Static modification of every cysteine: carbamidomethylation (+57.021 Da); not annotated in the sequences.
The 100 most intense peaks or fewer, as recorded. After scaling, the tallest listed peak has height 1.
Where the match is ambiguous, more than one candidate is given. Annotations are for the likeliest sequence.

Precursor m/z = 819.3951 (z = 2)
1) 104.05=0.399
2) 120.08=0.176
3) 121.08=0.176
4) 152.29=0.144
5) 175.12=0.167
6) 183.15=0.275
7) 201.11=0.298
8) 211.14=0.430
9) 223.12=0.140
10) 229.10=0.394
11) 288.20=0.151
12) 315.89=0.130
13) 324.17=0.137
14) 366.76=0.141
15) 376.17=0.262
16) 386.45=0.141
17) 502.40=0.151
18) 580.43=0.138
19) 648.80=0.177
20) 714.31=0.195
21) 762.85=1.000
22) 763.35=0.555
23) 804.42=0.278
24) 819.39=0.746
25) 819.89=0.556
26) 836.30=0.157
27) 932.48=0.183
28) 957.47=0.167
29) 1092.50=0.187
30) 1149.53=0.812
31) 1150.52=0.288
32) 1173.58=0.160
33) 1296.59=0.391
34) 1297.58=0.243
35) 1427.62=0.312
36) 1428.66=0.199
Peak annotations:
M immonium	104.05
F immonium	120.08
y1	175.12
a2	183.15
int. PM-CO	201.11
b2	211.14
int. PM	229.10
y2	288.20
b3-H2O	324.17
int. PMF	376.17
y11++	648.80
y12++	714.31
y13++	762.85
y13++ isotope	763.35
y7	804.42
p++	819.39
p++ isotope	819.89
y8	932.48
y9	1092.50
y10	1149.53
y11	1296.59
y11 isotope	1297.58
y12	1427.62
Proposed peptides: {"LPMFGCQDSSQVLR": 0.99}
Modifications: only the fixed ones
Molecular formula: C69H112N20O22S2
Calculated monoisotopic mass: 1636.7701 Da
Precursor error: +3.4 ppm
Backbone bonds with an ion: 9 of 13
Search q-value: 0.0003
Observed mass: 1636.776 Da
Residues whose order the peaks leave open: D8-V12

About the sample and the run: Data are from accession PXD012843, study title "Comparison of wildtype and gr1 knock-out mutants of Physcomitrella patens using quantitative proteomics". The sample was sourced from Physcomitrium patens. Digestion: trypsin. Measured on Q Exactive (HCD).